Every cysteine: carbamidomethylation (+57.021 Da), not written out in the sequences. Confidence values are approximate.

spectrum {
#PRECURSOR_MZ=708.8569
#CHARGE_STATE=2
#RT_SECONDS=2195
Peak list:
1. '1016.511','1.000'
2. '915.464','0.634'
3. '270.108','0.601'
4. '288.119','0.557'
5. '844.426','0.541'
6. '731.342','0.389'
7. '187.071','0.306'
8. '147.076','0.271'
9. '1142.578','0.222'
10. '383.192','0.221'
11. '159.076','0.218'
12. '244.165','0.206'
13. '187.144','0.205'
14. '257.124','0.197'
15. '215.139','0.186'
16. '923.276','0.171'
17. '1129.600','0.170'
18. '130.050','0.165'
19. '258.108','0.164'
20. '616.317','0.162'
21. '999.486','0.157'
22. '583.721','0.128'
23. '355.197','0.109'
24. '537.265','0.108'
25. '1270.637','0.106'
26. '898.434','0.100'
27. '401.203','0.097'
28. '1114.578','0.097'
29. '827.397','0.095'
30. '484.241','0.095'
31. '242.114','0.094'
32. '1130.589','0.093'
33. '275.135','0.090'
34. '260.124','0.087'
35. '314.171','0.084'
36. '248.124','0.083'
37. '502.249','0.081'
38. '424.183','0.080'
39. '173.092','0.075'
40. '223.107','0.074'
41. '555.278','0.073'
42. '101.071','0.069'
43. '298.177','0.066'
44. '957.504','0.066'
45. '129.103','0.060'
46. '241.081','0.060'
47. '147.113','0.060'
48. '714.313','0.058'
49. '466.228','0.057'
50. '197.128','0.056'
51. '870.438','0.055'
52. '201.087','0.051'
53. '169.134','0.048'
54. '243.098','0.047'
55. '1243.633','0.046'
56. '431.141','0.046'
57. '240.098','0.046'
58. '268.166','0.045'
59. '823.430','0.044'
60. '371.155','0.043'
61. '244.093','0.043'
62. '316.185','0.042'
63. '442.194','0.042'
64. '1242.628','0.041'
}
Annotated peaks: 147.076 [y1 +Q]; 275.135 [y2 +Q]; 616.317 [y5 +RGQ]; 731.342 [y6 +D]; 844.426 [y7 +L]; 915.464 [y8 +A]; 1016.511 [y9 +T]; 1129.600 [y10 +L]; 187.071 [b2 +DA]; 288.119 [b3 +T]; 401.203 [b4 +L]; 502.249 [b5 +T]; 957.504 [b9]; 1142.578 [b11 +GQ]; 1270.637 [b12 +Q]; 130.050 [y1-NH3]; 257.124 [y2-H2O]; 258.108 [y2-NH3]; 714.313 [y6-NH3]; 827.397 [y7-NH3]; 898.434 [y8-NH3]; 999.486 [y9-NH3]; 270.108 [b3-H2O]; 383.192 [b4-H2O]; 484.241 [b5-H2O]; 555.278 [b6-H2O]; 159.076 [a2]; 260.124 [a3]; 1114.578 [a11]; 173.092 [int(AT)]; 187.144 [int(TL-CO)]; 197.128 [int(TL-H2O)]; 215.139 [int(TL)]; 298.177 [int(TLT-H2O)]; 316.185 [int(TLT)]; 101.071 [Q immonium]
Top candidate: DATLTALDRGQQQ
Match confidence: 0.99
Formula: C57H97N19O23; Intensity explained: 79%; Backbone bonds with an ion: 10 of 12; Taxon: Homo sapiens; Stretches of unproven order: D1-A2, G10-Q11

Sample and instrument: Source species: Homo sapiens. Conditions of this sample: method: Q Exactive, LC-MS/MS. The fragmentation method was HCD.